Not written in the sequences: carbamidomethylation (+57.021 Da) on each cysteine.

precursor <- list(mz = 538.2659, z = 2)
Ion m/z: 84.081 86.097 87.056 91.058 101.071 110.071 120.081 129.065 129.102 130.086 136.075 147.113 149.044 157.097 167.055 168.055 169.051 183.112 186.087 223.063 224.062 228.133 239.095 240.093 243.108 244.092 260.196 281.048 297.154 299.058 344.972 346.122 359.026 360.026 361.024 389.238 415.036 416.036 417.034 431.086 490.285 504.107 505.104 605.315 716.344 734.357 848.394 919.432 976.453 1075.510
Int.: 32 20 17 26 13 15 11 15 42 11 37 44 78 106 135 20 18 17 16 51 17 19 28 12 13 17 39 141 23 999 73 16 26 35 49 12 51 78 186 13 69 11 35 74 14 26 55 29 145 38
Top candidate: VGANEN[+0.9840]TEIK - very strong, 99%
Molecular formula: C44H74N12O19; Monoisotopic mass: 1074.5193 Da; Precursor error: -1.9 ppm; Explained intensity: 26%; Backbone bonds with an ion: 9 of 9; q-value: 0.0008; Observed mass: 1074.517 Da; Order not shown by the fragments: none
Marked peaks:
84.081	imm. K-NH3
86.097	imm. L/I
87.056	imm. N
129.102	a2
130.086	y1-NH3
147.113	y1
157.097	b2
228.133	b3
243.108	int. GAN
260.196	y2
346.122	int. EN[+0.9840]T
389.238	y3
490.285	y4
605.315	y5
716.344	y6-H2O
734.357	y6
848.394	y7
919.432	y8
976.453	y9

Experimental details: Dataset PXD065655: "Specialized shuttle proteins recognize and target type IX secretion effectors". Derived from Flavobacterium johnsoniae. Protein digestion was performed with trypsin. Which instrument? Q Exactive Plus. Charge deconvolution was applied to those fragments whose charge was readable.